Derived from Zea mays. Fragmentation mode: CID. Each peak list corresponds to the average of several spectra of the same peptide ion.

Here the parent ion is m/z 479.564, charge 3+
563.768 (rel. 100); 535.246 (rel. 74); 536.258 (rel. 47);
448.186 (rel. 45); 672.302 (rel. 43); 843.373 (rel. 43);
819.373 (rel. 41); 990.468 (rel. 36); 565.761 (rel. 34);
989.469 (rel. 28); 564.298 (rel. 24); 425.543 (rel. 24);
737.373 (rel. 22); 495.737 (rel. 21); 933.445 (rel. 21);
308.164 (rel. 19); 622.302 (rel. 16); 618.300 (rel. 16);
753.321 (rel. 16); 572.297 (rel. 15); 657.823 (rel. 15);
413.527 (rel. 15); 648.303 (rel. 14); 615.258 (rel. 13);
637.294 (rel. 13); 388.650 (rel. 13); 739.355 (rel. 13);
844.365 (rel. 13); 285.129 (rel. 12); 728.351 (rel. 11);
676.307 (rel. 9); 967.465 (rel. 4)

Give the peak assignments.
535.25 y4; 672.30 y5; 819.37 y6; 989.47 y8; 563.77 y9^2; 637.29 y10^2; 448.19 b3; 618.30 b5; 285.13 int. FH; 308.16 int. HGL; 536.26 y4+i

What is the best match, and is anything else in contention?
1) YFHGLFHC(cam)IDK (prob. 99%)

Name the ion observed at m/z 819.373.
Assignment for m/z 819.373: y6, i.e. the last 6 residues (FHCIDK), charge 1+.

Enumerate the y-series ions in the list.
y4, y5, y6, y8, y9 and y10.

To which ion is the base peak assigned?
m/z 563.768 is identified as y9^2, representing the last 9 residues (HGLFHCIDK), charge 2+.